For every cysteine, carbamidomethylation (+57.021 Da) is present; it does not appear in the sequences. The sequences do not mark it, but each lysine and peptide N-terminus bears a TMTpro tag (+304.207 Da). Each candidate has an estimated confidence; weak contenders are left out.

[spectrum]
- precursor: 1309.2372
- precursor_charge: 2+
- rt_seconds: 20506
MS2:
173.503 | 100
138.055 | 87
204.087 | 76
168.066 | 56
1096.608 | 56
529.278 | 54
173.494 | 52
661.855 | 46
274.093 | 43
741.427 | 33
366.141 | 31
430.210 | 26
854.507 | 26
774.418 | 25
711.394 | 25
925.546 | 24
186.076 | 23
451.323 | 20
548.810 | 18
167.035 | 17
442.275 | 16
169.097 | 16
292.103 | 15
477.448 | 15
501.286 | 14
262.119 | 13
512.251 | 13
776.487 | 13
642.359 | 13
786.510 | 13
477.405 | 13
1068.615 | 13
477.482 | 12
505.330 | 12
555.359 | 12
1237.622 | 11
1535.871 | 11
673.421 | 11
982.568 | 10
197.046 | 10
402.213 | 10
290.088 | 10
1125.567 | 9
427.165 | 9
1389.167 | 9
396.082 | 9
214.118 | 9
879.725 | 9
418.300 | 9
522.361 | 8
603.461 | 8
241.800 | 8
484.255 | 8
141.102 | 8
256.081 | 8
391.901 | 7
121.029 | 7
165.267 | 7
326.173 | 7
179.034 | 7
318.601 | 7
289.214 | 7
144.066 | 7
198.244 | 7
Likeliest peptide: HIADLAGNPEVILPVPAFNVIN
Conf.: 0.90
Elemental formula: C115[13C]7H194N28[15N]2O33
Error: -0.1 ppm
Matched intensity: 19%
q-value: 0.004
Annotation: {"774.418": "y7", "442.275": "b1", "555.359": "b2", "741.427": "b4", "854.507": "b5", "925.546": "b6", "982.568": "b7", "1096.608": "b8", "711.394": "b11^2+", "1068.615": "a8"}

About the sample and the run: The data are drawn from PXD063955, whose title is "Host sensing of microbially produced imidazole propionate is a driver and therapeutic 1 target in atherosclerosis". Biological source: Mus musculus. The sample was digested using trypsin. Instrument and fragmentation method: Orbitrap Fusion, HCD.